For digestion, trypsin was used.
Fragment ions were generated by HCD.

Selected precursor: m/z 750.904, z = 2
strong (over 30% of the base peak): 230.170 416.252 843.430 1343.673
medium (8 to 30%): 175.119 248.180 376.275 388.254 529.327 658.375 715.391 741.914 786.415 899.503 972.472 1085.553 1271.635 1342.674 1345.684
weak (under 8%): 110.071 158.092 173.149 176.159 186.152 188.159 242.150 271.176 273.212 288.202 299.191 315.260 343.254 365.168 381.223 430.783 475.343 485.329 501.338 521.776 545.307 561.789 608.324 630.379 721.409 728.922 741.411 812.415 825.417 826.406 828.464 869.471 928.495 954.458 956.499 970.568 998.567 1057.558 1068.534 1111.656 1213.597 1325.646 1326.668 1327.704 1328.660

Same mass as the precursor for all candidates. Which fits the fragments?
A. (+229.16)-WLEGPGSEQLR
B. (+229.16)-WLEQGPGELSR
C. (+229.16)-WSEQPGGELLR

Option A, (+229.16)-WLEGPGSEQLR. b and y ions with a match: 15 for A, 8 for B and 8 for C.

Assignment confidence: firm
Interpreted peaks: 158.092 -> y1-NH3; 175.119 -> y1; 230.170 -> tag ion; 242.150 -> internal QL; 271.176 -> y2-NH3; 288.202 -> y2; 388.254 -> a1; 416.252 -> b1; 501.338 -> a2; 529.327 -> b2; 545.307 -> y4; 630.379 -> a3; 658.375 -> b3; 715.391 -> b4; 786.415 -> y7; 825.417 -> y8-H2O; 826.406 -> y8-NH3; 843.430 -> y8; 869.471 -> b6; 954.458 -> y9-H2O; 956.499 -> b7; 972.472 -> y9; 1068.534 -> y10-NH3; 1085.553 -> b8; 1213.597 -> b9; 1326.668 -> b10